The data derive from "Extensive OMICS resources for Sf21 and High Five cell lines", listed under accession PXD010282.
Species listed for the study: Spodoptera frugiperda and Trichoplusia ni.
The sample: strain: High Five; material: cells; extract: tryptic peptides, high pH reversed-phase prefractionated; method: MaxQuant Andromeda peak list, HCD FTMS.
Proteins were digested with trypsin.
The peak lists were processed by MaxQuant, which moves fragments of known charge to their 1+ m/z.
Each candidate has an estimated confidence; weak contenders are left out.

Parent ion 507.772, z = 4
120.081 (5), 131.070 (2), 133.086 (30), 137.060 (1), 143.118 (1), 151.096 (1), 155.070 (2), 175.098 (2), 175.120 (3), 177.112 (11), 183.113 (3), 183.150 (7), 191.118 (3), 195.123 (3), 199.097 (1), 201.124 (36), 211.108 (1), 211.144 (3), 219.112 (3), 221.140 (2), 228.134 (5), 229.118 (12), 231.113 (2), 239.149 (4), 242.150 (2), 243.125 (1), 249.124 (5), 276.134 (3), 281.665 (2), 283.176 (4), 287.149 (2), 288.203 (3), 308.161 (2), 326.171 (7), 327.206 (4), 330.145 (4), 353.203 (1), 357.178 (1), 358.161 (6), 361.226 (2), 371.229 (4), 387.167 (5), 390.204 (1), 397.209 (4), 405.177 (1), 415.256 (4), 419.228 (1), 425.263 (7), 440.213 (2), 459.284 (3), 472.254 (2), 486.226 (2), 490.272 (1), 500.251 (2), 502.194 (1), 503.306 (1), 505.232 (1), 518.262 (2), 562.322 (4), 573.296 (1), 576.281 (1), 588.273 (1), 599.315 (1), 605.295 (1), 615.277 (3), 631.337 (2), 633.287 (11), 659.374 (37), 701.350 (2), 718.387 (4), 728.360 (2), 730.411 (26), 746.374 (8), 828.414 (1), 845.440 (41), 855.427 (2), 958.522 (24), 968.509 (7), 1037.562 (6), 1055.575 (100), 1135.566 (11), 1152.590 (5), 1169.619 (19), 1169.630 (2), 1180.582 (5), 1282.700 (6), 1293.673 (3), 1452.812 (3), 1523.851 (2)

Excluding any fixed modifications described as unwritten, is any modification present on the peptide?
Modifications to report: none.

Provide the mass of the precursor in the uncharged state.
2027.059 Da, which is the difference m/z − 1.00728 multiplied by 4.

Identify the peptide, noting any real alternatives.
DLEFAGLLNPLDAPHHLR
Assignment confidence: very strong, 99%
Other possibilities: -

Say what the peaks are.
120.081 imm(F)
175.120 y1
183.150 int. PL-28
191.118 int. FA-28
201.124 a2
211.108 b2-18
211.144 int. PL
219.112 int. FA
228.134 int. LN
229.118 b2
242.150 int. AGL
276.134 int. FAG
281.665 y4^2
288.203 y2
326.171 int. PLD
358.161 b3
390.204 int. LEF
397.209 int. PLDA
405.177 int. EFAG
425.263 y3
440.213 int. NPLD
505.232 b4
562.322 y4
605.295 a6
615.277 b6-18
633.287 b6
659.374 y5
728.360 b7-18
730.411 y6
746.374 b7
828.414 y7-17
845.440 y7
958.522 y8
1037.562 y9-18
1055.575 y9
1152.590 y10-17
1169.619 y10
1282.700 y11
1452.812 y13
1523.851 y14

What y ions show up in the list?
y1, y2, y3, y4, y5, y6, y7, y8, y9, y10, y11, y13 and y14.

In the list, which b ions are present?
b2, b3, b4, b6 and b7.